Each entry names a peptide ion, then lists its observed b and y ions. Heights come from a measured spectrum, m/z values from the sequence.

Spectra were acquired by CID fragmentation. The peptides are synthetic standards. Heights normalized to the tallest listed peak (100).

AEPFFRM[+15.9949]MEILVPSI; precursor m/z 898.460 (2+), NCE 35
298.140 1 b3
316.187 38 y3
415.255 6 y4
445.208 1 b4
528.339 1 y5
578.252 1 b9^2
592.277 1 b5
634.794 11 b10^2
641.423 3 y6
676.359 3 y11^2
691.336 37 b11^2
740.870 36 b12^2
748.378 2 b6
770.466 1 y7
789.396 3 b13^2
798.420 3 y13^2
832.912 4 b14^2
1026.454 1 b8
1048.542 1 y9
1155.496 2 b9
1204.643 1 y10
1268.580 8 b10
1351.711 1 y11
1381.664 11 b11
1480.733 100 b12
1595.832 1 y13

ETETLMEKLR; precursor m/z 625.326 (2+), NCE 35
175.119 1 y1
231.098 6 b2
288.203 16 y2
360.140 6 b3
395.236 5 y6^2
416.298 44 y3
445.760 29 y7^2
461.188 6 b4
510.281 36 y8^2
538.271 30 b9^2
545.341 51 y4
560.805 69 y9^2
574.272 14 b5
676.381 100 y5
705.312 5 b6
789.465 52 y6
834.355 6 b7
890.513 50 y7
962.450 4 b8
1019.555 15 y8
1075.534 14 b9
1120.603 7 y9

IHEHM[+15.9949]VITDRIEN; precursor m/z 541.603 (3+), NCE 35
251.150 9 b2
259.130 2 b4^2
262.103 1 y2
266.148 1 y4^2
332.647 31 b5^2
374.185 3 y6^2
375.187 2 y3
380.193 2 b3
382.181 71 b6^2
430.727 5 y7^2
438.723 40 b7^2
480.261 7 y8^2
489.247 12 b8^2
517.252 11 b4
531.289 2 y4
553.779 2 y9^2
622.309 2 y10^2
624.811 7 b10^2
646.315 16 y5
664.287 6 b5
681.353 13 b11^2
686.830 21 y11^2
745.875 50 b12^2
747.363 100 y6
755.359 6 y12^2
763.356 17 b6
860.447 29 y7
876.440 3 b7
959.516 5 y8
977.487 1 b8
1092.514 1 b9
1106.551 1 y9

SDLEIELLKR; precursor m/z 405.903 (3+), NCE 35
152.111 1 y2^2
175.119 8 y1
203.066 20 b2
208.653 1 y3^2
265.195 2 y4^2
303.214 1 y2
316.150 4 b3
329.716 3 y5^2
386.258 43 y6^2
416.298 1 y3
445.193 2 b4
450.779 41 y7^2
507.321 100 y8^2
521.295 1 b9^2
529.382 1 y4
558.277 1 b5
564.835 13 y9^2
658.425 1 y5
687.320 1 b6
771.509 1 y6
800.404 1 b7
900.551 1 y7
913.488 1 b8